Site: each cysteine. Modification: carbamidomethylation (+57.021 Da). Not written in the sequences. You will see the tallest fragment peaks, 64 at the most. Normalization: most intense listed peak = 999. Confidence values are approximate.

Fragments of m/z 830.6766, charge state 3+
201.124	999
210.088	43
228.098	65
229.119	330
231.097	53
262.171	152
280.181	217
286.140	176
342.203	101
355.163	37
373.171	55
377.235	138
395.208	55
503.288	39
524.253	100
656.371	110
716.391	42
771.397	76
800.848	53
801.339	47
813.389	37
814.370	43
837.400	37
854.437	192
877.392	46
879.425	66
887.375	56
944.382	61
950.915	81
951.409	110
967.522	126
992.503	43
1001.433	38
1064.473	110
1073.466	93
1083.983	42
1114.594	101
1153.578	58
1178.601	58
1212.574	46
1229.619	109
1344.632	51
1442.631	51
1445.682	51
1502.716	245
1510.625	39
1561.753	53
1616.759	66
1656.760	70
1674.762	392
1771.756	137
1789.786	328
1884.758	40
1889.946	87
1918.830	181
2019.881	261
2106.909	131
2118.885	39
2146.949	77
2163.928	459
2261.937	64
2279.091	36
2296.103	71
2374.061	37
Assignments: a2 201.124 | y20-98 2163.928 | y15-98 1674.762 | b2 229.119 | y16-98 1789.786 | y18-98 2019.881 | y13-98 1502.716 | y2 280.181 | y7-98 854.437 | y17-98 1918.830 | b3 286.140 | y2-18 262.171 | y19-98 2106.909 | y8-98 967.522 | y5 656.371 | y10-98 1229.619 | y9-98 1114.594 | y4 524.253 | y6 771.397 | y20 2261.937 | y16^2 944.382 | y3 395.208 | b4 373.171 | int TE 231.097 | y13^2 800.848 | y11 1442.631 | y12-98 1445.682 | y11-98 1344.632 | y9 1212.574 | b4-18 355.163
Sequence: DLGSTEDGDGTDDFLT(+79.97)DK(+4.03)EDEK(+4.03)
Conf.: 99%
Modified residues: phosphorylation on T16, a SILAC label on K18 and a SILAC label on K22 | Formula: C97H141[2H]8N24O50P | Mass error: -0.6 ppm | Share of listed intensity explained: 71% | Cleavages seen: 12 of 21 | From protein: Surfeit locus protein 2 (SURF2, Q15527) | Residues: 180-201 | Precursor neutral mass: 2489.008 Da

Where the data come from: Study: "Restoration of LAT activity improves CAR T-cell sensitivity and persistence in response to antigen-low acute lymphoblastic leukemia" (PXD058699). Source species: Homo sapiens. Digestion protease: trypsin. Run on Q Exactive HF-X. Charge deconvolution was applied to those fragments whose charge was readable.